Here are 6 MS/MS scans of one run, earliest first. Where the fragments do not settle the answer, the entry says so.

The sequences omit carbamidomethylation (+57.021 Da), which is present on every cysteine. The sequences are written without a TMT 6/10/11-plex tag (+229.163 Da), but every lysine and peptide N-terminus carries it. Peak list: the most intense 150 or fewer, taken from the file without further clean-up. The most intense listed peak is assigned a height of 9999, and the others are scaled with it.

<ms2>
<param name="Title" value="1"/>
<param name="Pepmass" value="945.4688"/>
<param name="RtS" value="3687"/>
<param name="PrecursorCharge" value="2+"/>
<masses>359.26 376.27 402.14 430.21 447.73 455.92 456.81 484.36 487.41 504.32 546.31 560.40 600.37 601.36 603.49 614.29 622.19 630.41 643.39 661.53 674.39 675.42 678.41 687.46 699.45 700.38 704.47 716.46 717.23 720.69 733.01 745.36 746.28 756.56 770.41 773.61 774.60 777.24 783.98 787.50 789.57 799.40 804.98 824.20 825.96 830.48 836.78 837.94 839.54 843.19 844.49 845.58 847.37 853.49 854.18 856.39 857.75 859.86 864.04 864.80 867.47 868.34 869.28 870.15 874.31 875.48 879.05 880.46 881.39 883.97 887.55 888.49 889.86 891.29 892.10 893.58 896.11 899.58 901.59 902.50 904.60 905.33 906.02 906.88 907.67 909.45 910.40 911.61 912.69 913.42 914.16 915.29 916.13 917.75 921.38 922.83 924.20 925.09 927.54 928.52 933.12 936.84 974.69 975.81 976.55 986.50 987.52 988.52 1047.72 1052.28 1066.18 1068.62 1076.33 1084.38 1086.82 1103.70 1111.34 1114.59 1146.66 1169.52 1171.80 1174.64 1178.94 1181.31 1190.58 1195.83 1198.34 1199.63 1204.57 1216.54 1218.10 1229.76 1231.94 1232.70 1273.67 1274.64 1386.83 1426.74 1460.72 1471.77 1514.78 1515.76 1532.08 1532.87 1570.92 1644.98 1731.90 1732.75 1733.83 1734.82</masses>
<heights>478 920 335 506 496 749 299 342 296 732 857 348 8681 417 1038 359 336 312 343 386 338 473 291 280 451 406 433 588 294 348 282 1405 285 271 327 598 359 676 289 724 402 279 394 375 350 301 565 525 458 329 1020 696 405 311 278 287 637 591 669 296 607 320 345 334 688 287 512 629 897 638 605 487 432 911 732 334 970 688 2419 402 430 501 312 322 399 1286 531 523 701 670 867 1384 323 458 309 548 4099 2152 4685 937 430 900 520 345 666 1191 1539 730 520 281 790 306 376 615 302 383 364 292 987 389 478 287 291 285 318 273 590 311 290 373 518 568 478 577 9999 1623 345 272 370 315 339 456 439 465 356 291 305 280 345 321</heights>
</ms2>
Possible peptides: {"EAACQQQ[+0.9840]VQIEEAR": 0.80, "EAACQQ[+0.9840]QVQIEEAR": 0.10}
Organism: Mus musculus; Observed mass: 1888.923 Da
Explained peaks, assuming the first: b9 1273.67 | y5-NH3 600.37 | b9 isotope 1274.64 | y6 745.36 | y7 844.49 | y4 504.32 | y7 isotope 845.58 | b2 430.21 | b1 359.26 | b11 1515.76 | y5-NH3 isotope 601.36 | y12 1460.72 | b10 1386.83 | b4-H2O 643.39 | y6 isotope 746.28

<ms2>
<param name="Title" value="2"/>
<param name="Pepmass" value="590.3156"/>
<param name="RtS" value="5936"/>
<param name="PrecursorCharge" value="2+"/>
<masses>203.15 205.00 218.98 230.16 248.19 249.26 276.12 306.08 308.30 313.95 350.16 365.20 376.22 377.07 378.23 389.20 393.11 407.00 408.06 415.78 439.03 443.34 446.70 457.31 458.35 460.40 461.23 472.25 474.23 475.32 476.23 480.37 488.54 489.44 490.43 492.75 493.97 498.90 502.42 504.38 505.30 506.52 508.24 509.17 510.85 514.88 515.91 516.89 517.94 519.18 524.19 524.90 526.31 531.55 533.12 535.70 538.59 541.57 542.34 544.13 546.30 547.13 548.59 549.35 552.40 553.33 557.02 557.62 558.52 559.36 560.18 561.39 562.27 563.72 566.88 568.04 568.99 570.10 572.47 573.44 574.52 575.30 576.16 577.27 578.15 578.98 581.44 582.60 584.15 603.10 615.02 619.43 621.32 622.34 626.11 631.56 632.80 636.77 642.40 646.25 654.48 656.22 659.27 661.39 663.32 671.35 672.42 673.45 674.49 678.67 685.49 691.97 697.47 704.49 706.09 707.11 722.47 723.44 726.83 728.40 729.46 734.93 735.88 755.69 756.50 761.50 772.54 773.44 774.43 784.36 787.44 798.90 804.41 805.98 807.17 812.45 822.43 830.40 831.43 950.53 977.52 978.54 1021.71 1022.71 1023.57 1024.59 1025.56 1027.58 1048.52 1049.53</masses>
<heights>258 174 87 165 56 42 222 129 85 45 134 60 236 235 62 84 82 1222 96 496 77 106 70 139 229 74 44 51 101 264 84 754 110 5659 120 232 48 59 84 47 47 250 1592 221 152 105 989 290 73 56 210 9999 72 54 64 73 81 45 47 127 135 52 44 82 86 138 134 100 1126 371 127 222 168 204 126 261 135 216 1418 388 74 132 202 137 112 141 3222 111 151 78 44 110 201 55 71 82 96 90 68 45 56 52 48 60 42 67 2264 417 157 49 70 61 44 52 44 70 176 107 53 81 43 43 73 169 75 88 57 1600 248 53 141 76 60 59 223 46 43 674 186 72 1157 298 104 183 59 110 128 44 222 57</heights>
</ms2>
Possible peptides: {"GGNTLTGM[+15.9949]AL": 0.99}
Formula: C46[13C]4H87N12[15N]O17S; Cleavages seen: 7 of 9; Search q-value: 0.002; Organism: Mus musculus; Observed mass: 1178.617 Da; Peptide ends: one end was not made by the enzyme
Explained peaks: p-H2O++ 581.44 | b5 672.42 | b6 773.44 | y5 508.24 | b8 977.52 | b7 830.40 | b5 isotope 673.45 | b8 isotope 978.54 | y2 203.15 | b6 isotope 774.43 | b3 458.35 | b9 1048.52 | y5 isotope 509.17 | y6 621.32 | b7 isotope 831.43 | b9 isotope 1049.53 | y6 isotope 622.34

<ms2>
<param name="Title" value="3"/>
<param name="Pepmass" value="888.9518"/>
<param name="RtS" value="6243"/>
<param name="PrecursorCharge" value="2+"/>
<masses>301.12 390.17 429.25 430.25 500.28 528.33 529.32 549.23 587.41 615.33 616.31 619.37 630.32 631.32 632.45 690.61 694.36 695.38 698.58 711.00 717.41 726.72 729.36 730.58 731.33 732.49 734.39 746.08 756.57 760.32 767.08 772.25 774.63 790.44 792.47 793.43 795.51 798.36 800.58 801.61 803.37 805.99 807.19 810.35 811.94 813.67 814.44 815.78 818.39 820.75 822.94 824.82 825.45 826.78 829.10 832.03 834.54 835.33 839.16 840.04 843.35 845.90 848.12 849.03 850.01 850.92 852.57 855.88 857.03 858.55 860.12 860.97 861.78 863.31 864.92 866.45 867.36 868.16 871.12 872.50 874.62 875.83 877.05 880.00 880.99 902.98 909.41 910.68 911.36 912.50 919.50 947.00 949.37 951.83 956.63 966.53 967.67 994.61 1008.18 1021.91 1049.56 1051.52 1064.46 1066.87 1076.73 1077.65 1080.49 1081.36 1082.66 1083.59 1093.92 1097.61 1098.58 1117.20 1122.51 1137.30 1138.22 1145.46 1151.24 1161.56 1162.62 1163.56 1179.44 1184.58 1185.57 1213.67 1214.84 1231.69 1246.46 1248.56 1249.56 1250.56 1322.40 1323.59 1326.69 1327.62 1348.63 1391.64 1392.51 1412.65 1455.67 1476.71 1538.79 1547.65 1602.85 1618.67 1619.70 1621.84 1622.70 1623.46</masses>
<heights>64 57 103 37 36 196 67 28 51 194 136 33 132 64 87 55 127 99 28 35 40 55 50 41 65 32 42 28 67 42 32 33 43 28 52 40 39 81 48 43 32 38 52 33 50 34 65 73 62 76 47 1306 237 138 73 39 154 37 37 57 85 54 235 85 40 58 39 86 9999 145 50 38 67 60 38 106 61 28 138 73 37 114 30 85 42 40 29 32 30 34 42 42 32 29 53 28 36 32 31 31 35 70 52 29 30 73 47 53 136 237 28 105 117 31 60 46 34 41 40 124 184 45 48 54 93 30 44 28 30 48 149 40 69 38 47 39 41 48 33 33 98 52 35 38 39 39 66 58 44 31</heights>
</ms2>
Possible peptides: {"AQVSPPASDM[+15.9949]LQMR selected as M+1": 0.30, "AQVSPPASDMLQM[+15.9949]R selected as M+1": 0.25, "AQVSPP[+15.9949]ASDMLQMR selected as M+1": 0.10}
Observed mass: 1775.889 Da (M+1 peak)
Explained peaks, assuming the first: no ion series assigned

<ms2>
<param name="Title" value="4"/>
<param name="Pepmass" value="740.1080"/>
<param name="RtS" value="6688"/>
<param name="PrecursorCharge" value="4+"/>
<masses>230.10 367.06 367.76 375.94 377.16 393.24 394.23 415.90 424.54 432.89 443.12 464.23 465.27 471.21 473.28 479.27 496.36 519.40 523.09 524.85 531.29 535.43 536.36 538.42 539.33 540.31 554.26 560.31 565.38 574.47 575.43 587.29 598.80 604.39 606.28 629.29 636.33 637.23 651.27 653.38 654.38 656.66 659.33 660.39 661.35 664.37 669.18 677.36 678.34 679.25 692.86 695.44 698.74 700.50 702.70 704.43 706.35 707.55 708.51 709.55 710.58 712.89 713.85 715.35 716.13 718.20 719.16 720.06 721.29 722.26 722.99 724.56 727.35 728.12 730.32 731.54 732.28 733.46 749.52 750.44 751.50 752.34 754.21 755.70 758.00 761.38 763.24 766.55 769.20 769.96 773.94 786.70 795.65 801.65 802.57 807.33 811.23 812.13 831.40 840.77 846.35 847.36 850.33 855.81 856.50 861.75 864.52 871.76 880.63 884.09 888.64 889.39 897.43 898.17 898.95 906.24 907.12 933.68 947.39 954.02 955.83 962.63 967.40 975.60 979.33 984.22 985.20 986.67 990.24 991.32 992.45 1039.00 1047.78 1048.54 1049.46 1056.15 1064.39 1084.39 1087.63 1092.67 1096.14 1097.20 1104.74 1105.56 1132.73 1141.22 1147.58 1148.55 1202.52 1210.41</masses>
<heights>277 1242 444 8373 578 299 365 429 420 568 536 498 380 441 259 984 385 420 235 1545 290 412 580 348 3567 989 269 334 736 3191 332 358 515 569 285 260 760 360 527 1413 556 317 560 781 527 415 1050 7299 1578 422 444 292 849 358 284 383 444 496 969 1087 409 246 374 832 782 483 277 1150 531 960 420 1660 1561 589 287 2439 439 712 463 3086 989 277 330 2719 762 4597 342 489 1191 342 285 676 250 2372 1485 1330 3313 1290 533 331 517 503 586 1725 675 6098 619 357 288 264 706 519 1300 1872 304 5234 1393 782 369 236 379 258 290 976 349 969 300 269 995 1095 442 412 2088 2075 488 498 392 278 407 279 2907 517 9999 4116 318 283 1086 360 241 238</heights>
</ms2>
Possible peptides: {"CESAPGCGVW[+3.9949]QRPM[+15.9949]IDNPNYK": 0.55, "CESAPGCGVW[+3.9949]QRP[+15.9949]MIDNPNYK": 0.15}
Observed mass: 2956.403 Da
Explained peaks, assuming the first: b17++ 1104.74 | y4++ 375.94 | b4 677.36 | y12++ 906.24 | y17+++ 761.38 | y2 539.33 | y11++ or b12++ 811.23 | b9++ 574.47 | y4 750.44 | b16++ 1047.78 | b11-H2O++ 724.56 | b4 isotope 678.34 | b8++ 524.85 | y3 653.38 | b7 991.32 | b9 1147.58 | b10++ or y9++ 669.18 | b15++ 990.24 | y2 isotope 540.31 | y4 isotope 751.50 | y14++ 984.22 | y5 864.52 | b4-H2O 659.33 | y3 isotope 654.38 | b6 831.40 | b7 isotope 992.45 | b9 isotope 1148.55 | b3 606.28

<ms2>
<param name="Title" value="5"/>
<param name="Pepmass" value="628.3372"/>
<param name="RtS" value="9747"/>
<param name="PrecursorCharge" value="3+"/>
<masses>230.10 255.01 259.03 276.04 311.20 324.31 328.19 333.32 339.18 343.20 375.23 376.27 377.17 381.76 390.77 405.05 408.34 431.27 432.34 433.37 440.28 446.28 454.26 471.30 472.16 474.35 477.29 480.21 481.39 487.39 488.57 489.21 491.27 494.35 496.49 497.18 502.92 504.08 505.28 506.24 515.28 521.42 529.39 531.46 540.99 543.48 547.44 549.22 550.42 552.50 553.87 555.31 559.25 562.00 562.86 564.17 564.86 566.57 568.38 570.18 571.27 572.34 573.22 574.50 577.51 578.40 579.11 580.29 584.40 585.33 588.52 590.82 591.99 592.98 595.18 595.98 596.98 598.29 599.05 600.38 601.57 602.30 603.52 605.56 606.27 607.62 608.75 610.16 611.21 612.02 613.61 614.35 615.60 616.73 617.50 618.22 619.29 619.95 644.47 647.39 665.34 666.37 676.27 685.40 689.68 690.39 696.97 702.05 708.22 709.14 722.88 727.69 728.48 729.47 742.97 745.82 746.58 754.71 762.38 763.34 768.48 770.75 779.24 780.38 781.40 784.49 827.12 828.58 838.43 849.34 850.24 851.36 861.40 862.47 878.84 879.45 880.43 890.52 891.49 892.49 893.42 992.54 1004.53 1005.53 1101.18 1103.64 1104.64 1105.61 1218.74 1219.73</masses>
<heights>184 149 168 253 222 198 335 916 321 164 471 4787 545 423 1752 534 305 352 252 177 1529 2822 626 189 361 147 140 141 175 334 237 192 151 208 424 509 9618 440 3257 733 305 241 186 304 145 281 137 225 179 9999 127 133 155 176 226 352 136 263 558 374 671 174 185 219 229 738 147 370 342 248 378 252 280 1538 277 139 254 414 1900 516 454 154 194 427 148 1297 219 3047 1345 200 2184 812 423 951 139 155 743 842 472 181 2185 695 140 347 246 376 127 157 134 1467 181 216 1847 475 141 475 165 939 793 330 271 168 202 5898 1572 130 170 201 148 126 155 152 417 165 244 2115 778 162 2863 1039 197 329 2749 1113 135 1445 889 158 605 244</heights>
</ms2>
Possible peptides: {"IDGVNYLVDCEK": 0.99}
Formula: C77[13C]8H137N17[15N]2O26S; Cleavages seen: 9 of 11; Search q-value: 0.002; Organism: Mus musculus; Observed mass: 1881.990 Da; Peptide ends: one end was not made by the enzyme
Explained peaks: b8++ 552.50 | b7++ 502.92 | y4 780.38 | y1 376.27 | y2 505.28 | b9++ 610.16 | b6 891.49 | b6++ 446.28 | b7 1004.53 | y3 665.34 | y5 879.45 | b5 728.48 | y4++ 390.77 | y4 isotope 781.40 | b2-H2O or y5++ 440.28 | b8 1103.64 | b7 isotope 1005.53 | b6 isotope 892.49 | b11++ 754.71 | y3++ 333.32 | b8 isotope 1104.64 | b4 614.35 | y5 isotope 880.43 | y7++ 578.40 | y2 isotope 506.24 | y3 isotope 666.37 | b9 1218.74 | y1 isotope 377.17 | b5 isotope 729.47 | y5-H2O 861.40 | y6 992.54 | b3 515.28 | b9 isotope 1219.73 | y5-H2O isotope 862.47

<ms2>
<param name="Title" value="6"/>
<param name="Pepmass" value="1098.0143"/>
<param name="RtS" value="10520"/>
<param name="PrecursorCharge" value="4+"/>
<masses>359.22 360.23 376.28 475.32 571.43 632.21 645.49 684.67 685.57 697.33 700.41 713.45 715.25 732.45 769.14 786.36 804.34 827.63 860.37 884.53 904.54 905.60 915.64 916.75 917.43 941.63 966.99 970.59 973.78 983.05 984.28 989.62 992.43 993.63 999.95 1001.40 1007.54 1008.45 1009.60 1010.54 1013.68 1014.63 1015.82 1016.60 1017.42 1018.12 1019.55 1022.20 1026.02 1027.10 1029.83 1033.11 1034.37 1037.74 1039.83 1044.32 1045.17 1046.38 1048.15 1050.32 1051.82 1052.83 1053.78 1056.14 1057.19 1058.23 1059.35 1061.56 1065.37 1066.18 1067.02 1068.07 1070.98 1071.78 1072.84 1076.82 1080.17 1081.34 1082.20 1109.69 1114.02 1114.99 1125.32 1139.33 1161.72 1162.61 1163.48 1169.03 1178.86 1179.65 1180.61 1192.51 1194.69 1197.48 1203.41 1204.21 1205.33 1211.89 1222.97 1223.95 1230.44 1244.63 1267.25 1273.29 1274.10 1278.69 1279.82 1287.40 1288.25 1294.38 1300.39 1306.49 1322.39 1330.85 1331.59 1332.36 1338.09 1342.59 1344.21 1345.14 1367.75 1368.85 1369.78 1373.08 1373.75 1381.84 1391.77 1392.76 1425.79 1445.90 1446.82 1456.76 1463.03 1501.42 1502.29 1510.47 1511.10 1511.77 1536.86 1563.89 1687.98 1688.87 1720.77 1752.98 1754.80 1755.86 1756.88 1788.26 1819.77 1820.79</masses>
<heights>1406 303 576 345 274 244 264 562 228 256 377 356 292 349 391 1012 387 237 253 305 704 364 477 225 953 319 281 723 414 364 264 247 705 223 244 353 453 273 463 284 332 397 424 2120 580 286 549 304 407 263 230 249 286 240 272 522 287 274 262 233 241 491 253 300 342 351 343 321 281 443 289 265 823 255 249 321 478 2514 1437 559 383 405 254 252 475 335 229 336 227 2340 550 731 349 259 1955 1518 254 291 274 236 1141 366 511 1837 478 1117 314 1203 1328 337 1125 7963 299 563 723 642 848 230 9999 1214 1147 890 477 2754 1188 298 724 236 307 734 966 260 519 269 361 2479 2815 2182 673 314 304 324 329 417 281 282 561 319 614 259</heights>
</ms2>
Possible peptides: {"SAEGGASDPEDVEAERDSEPM[+15.9949]PASTEEPGSLEALEVLSPR selected as M+3": 0.35, "SAEGGASDPEDVEAERDSEP[+15.9949]MPASTEEPGSLEALEVLSPR selected as M+3": 0.25, "SAEGGASDPEDVEAERDSEPMP[+15.9949]ASTEEPGSLEALEVLSPR selected as M+3": 0.15, "SAEGGASDPEDVEAERDSEPMPASTEEP[+15.9949]GSLEALEVLSPR selected as M+3": 0.10}
Organism: Mus musculus; Observed mass: 4388.028 Da (M+3 peak)
Explained peaks, assuming the first: b19++ 1081.34 | b27++ 1510.47 | b18++ 1016.60 | b21++ 1203.41 | y3 359.22 | b23++ 1287.40 | y13 1367.75 | y13 isotope 1368.85 | b8 904.54 | y6 700.41 | b8 isotope 905.60 | b9 1001.40 | y9 1013.68 | y8 884.53 | y5 571.43

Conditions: The material is from Mus musculus. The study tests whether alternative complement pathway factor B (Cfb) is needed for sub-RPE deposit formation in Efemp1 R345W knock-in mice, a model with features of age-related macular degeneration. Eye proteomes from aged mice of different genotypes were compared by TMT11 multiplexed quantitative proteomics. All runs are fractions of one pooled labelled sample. Protease: trypsin. For these measurements the instrument was Orbitrap Fusion Lumos and fragmentation was done by CID. Low-resolution MS/MS; allow 0.5 m/z on fragment masses.